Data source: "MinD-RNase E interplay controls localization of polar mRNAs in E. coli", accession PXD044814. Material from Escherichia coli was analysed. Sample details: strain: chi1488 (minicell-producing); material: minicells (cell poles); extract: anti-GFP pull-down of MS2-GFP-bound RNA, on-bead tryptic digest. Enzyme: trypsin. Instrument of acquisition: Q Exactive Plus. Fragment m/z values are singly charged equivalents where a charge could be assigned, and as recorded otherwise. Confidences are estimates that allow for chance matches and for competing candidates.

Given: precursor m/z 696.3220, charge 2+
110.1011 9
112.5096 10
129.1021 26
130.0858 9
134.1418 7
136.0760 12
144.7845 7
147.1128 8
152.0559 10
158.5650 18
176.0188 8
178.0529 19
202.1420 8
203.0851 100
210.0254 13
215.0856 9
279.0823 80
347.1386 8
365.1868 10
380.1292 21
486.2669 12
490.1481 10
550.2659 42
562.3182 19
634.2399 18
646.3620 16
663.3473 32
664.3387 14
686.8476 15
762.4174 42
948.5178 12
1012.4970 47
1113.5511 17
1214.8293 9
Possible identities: {"M[Oxidation]MTSYVIGQAM[Oxidation]K": 0.60, "MM[Oxidation]TSYVIGQAM[Oxidation]K": 0.35}
Same sequence; the site is what is uncertain.
Source protein: D-alanyl-D-alanine carboxypeptidase DacA (dacA, P0AEB4)
Residues: 77-88
Protein's organism: Escherichia coli
Assigned peaks, assuming the first:
ion	m/z
y1-H2O	129.10
y1-NH3	130.09
imm. Y	136.08
y1	147.11
b2-CH4SO	215.09
b2	279.08
internal-QAM[Oxidation]	347.14
y3	365.19
b3	380.13
y5-CH4SO	486.27
y5	550.27
y6	663.35
y7	762.42
y9-CH4SO	948.52
y9	1012.50
y10	1113.55